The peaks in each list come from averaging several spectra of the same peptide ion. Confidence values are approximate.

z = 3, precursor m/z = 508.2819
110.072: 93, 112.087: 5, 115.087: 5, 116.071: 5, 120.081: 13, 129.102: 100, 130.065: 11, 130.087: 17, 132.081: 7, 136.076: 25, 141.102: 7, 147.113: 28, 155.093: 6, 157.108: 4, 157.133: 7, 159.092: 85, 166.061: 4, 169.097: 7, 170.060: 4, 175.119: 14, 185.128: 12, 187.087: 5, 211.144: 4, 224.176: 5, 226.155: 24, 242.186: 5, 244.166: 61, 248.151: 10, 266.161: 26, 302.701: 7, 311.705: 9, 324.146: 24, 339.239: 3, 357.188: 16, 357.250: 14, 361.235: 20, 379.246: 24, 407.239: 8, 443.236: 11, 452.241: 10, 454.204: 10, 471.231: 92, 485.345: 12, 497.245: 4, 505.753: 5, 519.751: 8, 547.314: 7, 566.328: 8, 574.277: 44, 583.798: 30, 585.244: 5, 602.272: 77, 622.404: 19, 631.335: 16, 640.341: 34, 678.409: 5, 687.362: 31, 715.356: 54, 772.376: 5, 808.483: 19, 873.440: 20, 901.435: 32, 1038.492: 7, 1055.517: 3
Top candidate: RAENMLWHKLPK
P(correct): 99%
Modified residues: none
Formula: C69H111N21O16S
From protein: Bifunctional aldehyde-alcohol dehydrogenase AdhE (adhE, P0A9Q7)
Protein positions: 447-458
Organism: Escherichia coli
Order not shown by the fragments: R1-E3
Fragment ions:
110.072 immonium H
112.087 immonium R-NH3
129.102 y1-H2O
130.087 y1-NH3
147.113 y1
159.092 immonium W
211.144 int LP
226.155 y2-H2O
242.186 int KL
244.166 y2
266.161 int HK
311.705 y5^2+
324.146 int WH
339.239 y3-H2O
357.188 b3
357.250 y3
379.246 int HKL
443.236 a4
452.241 int WHK
454.204 b4-NH3
471.231 b4
485.345 y4
519.751 b8^2+
574.277 a5
583.798 b9^2+
585.244 b5-NH3
602.272 b5
622.404 y5
631.335 b10-H2O^2+
640.341 b10^2+
687.362 a6
715.356 b6
808.483 y6
873.440 a7
901.435 b7
1038.492 b8

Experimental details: Sample species: Escherichia coli. Fragmentation: HCD.